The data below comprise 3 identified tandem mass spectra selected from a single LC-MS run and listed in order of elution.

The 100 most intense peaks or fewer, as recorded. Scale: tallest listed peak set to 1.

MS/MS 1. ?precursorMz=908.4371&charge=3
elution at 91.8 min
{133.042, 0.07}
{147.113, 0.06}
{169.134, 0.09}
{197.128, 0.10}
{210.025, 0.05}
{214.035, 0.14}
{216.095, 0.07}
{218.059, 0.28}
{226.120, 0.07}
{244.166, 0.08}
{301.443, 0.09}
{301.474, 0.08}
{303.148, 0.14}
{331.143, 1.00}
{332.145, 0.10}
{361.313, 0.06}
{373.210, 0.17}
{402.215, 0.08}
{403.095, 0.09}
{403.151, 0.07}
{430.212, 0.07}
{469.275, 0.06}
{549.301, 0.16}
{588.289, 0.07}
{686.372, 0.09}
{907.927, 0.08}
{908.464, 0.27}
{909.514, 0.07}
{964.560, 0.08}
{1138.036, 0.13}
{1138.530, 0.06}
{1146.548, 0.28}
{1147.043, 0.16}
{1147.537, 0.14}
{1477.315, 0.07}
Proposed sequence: C(cam)GLVPVLAENYKTEGESC(cam)KNTPEK - highly likely
Formula: C115H187N31O41S2 | Theoretical neutral mass: 2722.2942 Da | Precursor mass error: -1.7 ppm | Explained intensity: 46% | Bonds covered: 5 of 23 | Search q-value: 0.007 | Protein: Serotransferrin (TF, Q29443) | Observed mass: 2722.289 Da
Labelled peaks: y(1) 147.113; y(3) 373.210; b(2) 218.059; b(3) 331.143; b(4) 430.212; a(1) 133.042; a(3) 303.148; a(4) 402.215; int. VP-CO 169.134; int. VP 197.128; b(3) iso1 332.145

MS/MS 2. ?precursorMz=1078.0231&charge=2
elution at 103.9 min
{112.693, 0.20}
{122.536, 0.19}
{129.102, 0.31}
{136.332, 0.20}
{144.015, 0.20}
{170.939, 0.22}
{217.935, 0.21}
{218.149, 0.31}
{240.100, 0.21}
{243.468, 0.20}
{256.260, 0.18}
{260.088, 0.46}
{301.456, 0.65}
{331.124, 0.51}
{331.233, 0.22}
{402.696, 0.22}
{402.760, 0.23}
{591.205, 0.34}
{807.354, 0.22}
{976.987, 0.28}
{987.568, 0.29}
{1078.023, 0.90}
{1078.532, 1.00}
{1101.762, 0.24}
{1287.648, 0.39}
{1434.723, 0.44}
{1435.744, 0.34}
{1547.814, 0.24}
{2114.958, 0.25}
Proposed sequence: SDGAYNIFANDRESLGNLAK - highly likely
Formula: C92H143N27O33 | Theoretical neutral mass: 2154.0342 Da | Precursor mass error: -1.2 ppm | Explained intensity: 59% | Bonds covered: 9 of 19 | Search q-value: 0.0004 | Observed mass: 2154.032 Da
Labelled peaks: y(2) 218.149; y(3) 331.233; y(9) 987.568; y(12) 1287.648; y(13) 1434.723; y(14) 1547.814; y(18)++ 976.987; b(3) 260.088; b(4) 331.124; y(1)-H2O 129.102; b(6)-NH3 591.205; p++ 1078.023; p++ iso1 1078.532

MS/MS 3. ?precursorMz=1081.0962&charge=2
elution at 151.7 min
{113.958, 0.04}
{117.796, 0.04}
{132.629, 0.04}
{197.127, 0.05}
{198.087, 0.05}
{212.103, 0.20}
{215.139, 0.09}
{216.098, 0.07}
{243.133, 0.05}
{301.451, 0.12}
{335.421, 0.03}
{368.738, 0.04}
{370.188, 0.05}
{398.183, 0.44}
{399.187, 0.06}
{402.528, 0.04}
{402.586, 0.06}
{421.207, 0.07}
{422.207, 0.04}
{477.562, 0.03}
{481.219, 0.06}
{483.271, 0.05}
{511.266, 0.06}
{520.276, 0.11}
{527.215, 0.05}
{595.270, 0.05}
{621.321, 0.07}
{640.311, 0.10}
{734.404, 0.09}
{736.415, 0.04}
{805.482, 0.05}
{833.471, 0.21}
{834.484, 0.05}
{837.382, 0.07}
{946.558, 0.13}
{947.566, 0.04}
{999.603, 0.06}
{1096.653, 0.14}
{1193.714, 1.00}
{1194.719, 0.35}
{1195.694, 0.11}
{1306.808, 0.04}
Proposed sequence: EISQPNWIPPPEVTLVLTK - highly likely
Formula: C101H161N23O29 | Theoretical neutral mass: 2160.1831 Da | Precursor mass error: -2.4 ppm | Explained intensity: 59% | Bonds covered: 5 of 18 | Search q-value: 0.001 | Observed mass: 2160.178 Da
Labelled peaks: y(9) 999.603; y(10) 1096.653; y(11) 1193.714; y(12) 1306.808; b(2) 243.133; b(7)-H2O 837.382; a(2) 215.139; int. PNW 398.183; int. PPPE 421.207; int. PNWI 511.266; int. PPPEV 520.276; int. PPPEVT 621.321; int. PNW iso1 399.187; int. PPPE iso1 422.207; y(11) iso1 1194.719

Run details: Sample source (organism): Sus scrofa domesticus. Proteolytic enzyme: trypsin. The instrument was Q Exactive HF, and the fragmentation method was HCD.